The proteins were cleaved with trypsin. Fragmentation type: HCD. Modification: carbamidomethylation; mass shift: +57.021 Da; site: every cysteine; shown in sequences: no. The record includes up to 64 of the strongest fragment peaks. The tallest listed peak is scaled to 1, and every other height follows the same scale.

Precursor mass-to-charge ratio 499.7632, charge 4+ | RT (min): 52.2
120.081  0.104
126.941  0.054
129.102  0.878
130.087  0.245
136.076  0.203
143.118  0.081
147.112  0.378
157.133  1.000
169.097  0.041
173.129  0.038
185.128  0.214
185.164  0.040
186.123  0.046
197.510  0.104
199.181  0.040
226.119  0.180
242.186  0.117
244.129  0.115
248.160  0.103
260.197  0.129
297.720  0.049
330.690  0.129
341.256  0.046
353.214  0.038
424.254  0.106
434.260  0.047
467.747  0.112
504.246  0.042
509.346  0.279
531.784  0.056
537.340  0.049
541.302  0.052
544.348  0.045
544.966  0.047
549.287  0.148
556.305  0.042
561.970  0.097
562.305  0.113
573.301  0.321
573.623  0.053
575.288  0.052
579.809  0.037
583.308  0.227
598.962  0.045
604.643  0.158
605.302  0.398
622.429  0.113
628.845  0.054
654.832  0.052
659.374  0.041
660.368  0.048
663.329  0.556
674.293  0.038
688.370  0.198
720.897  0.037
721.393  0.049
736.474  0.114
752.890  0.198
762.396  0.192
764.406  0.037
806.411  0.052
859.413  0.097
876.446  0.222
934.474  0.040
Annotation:
y1	147.112
y2	260.197
y5	544.348
y6	659.374
y10++	531.784
y11++	605.302
y12++	654.832
y16+++	604.643
b2	185.128
b5	575.288
b6	688.370
b8	934.474
b8++	467.747
y1-H2O	129.102
y1-NH3	130.087
y2-H2O	242.186
y11-CH4SO++	573.301
a2	157.133
internal IDKM(ox)	504.246
Plausible peptides:
- AIDKM(ox)IVM(ox)GSKMDGNLLK | moderate
- AIDKM(ox)IVMGSKM(ox)DGNLLK | very weak